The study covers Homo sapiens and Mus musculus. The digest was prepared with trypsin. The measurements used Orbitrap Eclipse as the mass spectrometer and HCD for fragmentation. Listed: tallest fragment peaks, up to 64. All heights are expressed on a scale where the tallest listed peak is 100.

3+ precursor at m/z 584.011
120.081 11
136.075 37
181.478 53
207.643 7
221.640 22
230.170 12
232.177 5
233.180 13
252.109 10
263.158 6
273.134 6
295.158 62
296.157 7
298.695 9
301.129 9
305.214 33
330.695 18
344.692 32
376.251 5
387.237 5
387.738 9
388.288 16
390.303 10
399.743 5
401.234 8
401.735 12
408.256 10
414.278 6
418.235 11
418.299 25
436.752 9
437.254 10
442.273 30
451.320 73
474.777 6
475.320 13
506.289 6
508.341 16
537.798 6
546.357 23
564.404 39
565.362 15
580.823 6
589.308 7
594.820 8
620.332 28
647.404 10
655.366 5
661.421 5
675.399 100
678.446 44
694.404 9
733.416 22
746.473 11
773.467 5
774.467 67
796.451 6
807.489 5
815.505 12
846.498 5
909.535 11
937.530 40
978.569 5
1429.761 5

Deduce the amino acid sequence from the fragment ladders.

A neutral mass of 1749.011 Da follows from the precursor at m/z 584.011 with charge 3+.

Here is the y series, read from the C-terminus and starting from water plus a proton (19.018):
y1 451.320: +432.302 = K(+304.21)
y2 565.362: +114.042 = N
y3 694.404: +129.042 = E
y4 807.489: +113.085 = L/I
Step from the last y ion to MH+: 942.53 = a gap of unknown composition

In the b series, reading runs from the N-terminus and begins at a proton (1.007):
b1 442.273: +441.266 = H with the terminal +304.21
b2 589.308: +147.035 = M(+15.99)

From b 589.308, y 807.489 and the neutral mass: 354.23 = a gap of unknown composition

What the steps support is [TMTpro]-HM[Oxidation](354.23 Da)LENK[TMTpro]; they leave the rest open. L = Leu or Ile.

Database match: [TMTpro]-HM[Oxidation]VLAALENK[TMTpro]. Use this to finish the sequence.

- VLAA: calculated 354.227, observed 354.23
Calculated mass 1749.010 Da; observed 1749.011 Da.

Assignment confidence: 99%
Peak annotations:
y1: 451.320
y2: 565.362
y3: 694.404
y4: 807.489
b1: 442.273
b1 2+: 221.640
b2: 589.308
b2 2+: 295.158
b3 2+: 344.692
b4 2+: 401.234
b5 2+: 436.752
a1: 414.278
tag ion: 305.214
b5 2+ isotope: 437.254